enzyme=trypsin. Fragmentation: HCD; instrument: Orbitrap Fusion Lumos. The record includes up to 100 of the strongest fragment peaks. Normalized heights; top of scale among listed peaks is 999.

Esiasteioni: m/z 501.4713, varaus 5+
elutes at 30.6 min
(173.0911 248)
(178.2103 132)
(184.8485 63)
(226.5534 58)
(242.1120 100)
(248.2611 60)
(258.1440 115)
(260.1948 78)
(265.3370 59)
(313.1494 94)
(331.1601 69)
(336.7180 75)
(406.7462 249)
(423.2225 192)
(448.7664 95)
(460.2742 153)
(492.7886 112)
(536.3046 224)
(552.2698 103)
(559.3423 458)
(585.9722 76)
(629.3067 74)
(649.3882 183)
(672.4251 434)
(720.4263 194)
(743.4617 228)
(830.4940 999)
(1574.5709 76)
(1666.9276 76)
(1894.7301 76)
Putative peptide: AKYTGTEQQHLKGNNIALIFEK [about even]
Measured neutral mass: 2502.320 Da
Assignments:
y2-H2O 258.14
y3 423.22
y4 536.30
b11^2 629.31
y5 649.39
y6 720.43